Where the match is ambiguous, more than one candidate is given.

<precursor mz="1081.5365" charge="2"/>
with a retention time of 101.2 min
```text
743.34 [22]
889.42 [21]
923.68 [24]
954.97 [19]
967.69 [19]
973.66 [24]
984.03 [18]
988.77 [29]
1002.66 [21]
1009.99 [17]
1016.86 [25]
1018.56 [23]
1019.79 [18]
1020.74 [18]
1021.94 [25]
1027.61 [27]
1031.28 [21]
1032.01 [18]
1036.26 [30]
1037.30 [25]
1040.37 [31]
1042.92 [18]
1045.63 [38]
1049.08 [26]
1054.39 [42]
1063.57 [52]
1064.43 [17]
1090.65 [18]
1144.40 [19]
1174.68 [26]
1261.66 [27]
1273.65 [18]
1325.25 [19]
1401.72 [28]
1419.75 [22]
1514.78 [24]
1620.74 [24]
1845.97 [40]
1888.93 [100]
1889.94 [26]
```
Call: [TMT6plex]-SPQSNGTSGVEQIC[Carbamidomethyl]VDVR
Assignment confidence: confident
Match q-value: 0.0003 | Protein match: Neuronal membrane glycoprotein M6-b (Gpm6b, P35803) | Position in protein: 213-230 | Taxon: Mus musculus | Order not fixed by the main ion series: P2-Q3, S4-N5, G6-T7, C14-D16, V17-R18
Annotation:
```text
743.34 [22] [b5]
889.42 [21] [y7]
923.68 [24] [y17++]
954.97 [19] [?]
967.69 [19] [?]
973.66 [24] [?]
984.03 [18] [?]
988.77 [29] [?]
1002.66 [21] [?]
1009.99 [17] [?]
1016.86 [25] [?]
1018.56 [23] [y8]
1019.79 [18] [?]
1020.74 [18] [?]
1021.94 [25] [?]
1027.61 [27] [b9-H2O]
1031.28 [21] [?]
1032.01 [18] [?]
1036.26 [30] [?]
1037.30 [25] [?]
1040.37 [31] [?]
1042.92 [18] [?]
1045.63 [38] [b9]
1049.08 [26] [?]
1054.39 [42] [?]
1063.57 [52] [?]
1064.43 [17] [?]
1090.65 [18] [?]
1144.40 [19] [?]
1174.68 [26] [y10]
1261.66 [27] [y11]
1273.65 [18] [b11]
1325.25 [19] [?]
1401.72 [28] [b12]
1419.75 [22] [y13]
1514.78 [24] [b13]
1620.74 [24] [y15]
1845.97 [40] [y17]
1888.93 [100] [b16]
1889.94 [26] [b16 isotope]
```

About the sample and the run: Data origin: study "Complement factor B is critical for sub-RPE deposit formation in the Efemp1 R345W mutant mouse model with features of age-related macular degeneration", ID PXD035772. The biological source of the sample is Mus musculus. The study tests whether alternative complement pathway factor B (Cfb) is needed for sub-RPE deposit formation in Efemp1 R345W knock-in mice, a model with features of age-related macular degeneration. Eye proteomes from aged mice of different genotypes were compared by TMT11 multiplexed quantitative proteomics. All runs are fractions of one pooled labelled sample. Digestion of the proteins employed trypsin. Spectra were recorded on Orbitrap Fusion Lumos using CID fragmentation. Expect fragment mass errors of up to 0.5 m/z.